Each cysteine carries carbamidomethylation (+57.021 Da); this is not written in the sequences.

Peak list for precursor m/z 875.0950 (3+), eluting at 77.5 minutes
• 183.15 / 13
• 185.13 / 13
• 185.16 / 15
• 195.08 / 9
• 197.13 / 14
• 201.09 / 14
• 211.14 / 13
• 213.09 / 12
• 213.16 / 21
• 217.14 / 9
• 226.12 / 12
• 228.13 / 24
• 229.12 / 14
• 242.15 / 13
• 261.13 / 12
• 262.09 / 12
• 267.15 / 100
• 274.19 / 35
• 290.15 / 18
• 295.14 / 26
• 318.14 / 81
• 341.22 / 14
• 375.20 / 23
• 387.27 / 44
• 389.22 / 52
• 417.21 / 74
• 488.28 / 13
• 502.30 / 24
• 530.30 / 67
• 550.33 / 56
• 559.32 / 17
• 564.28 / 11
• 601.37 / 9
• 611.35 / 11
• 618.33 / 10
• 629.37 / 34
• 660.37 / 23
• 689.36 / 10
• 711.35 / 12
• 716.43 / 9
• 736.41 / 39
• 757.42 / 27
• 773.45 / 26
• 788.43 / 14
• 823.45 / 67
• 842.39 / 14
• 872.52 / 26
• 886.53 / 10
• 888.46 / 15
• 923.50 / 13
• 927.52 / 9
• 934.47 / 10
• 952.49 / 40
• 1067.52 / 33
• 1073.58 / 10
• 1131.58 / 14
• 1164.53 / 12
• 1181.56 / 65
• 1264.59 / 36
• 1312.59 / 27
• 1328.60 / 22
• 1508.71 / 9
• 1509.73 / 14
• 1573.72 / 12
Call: FFPGYVLVQM[+15.9949]IMNDESWYLVR (low); else FFPGYVLVQMIM[+15.9949]NDESWYLVR (low)
These differ only in where the modification sits.
From protein: Transcription termination/antitermination protein NusG (nusG, B6ENR8)
Position in protein: 64-84
Organism: Aliivibrio salmonicida
Measured neutral mass: 2622.263 Da
Matched peaks, assuming the first:
- a2, 267.15
- y2, 274.19
- b2, 295.14
- internal PGY, 318.14
- internal LVQ, 341.22
- y3, 387.27
- internal PGYV, 417.21
- internal PGYVL, 530.30
- y4, 550.33
- internal PGYVLV, 629.37
- b6, 711.35
- y5, 736.41
- y6, 823.45
- y13-NH3++, 842.39
- b8, 923.50
- y7-H2O, 934.47
- y7, 952.49
- y8, 1067.52
- y9-NH3, 1164.53
- y9, 1181.56
- y10, 1312.59
- y12-CH4SO, 1508.71
- y12-CH4SO isotope, 1509.73

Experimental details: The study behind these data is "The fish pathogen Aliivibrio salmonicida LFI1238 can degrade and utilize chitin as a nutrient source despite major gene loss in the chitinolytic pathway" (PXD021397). organism=Aliivibrio salmonicida LFI1238. The sample: strain: LFI1238; medium: minimal medium with 1% beta-chitin as sole carbon source; time: mid-exponential phase. The proteins underwent trypsin digestion. Spectra were acquired by HCD fragmentation; the instrument was Q Exactive.